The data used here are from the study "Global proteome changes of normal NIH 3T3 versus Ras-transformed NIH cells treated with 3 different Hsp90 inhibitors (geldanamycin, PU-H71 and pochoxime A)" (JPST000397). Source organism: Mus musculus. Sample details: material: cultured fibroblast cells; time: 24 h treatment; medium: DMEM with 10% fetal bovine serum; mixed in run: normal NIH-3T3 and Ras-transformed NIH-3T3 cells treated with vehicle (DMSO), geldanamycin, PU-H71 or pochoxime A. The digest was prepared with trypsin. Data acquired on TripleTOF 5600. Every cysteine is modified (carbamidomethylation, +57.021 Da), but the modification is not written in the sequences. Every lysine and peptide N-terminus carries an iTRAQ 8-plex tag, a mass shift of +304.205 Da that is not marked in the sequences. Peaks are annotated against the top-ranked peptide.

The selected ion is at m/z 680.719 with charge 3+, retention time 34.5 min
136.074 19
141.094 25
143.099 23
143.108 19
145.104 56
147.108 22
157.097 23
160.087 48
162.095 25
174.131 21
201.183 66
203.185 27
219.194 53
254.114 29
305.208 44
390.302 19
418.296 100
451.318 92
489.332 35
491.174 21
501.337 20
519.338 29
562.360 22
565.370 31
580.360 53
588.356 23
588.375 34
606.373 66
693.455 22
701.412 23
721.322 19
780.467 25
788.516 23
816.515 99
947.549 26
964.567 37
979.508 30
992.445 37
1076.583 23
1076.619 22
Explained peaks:
- y1, 451.318
- y2, 580.360
- y3, 693.455
- y4, 780.467
- y6, 964.567
- b1, 418.296
- b2, 519.338
- b3, 606.373
- b5, 816.515
- b6, 947.549
- b7, 1076.583
- y2-H2O, 562.360
- b2-H2O, 501.337
- b3-H2O, 588.375
- a1, 390.302
- a5, 788.516
Putative peptide: ITSPLMEPSSIEK
Confidence: secure, 99%
Not ruled out: none close
Modifications: only the fixed ones | Molecular formula: C76[13C]14H154N20[15N]2O28S | Theoretical neutral mass: 2039.1434 Da | Bonds covered: 10 of 12 | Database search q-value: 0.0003 | From protein: Proteasome subunit alpha type-5 (Psma5, Q9Z2U1) | Location: 54-66 | Taxon: Mus musculus | Neutral mass: 2039.135 Da | Residues the ladder does not order: P4-L5, P8-S9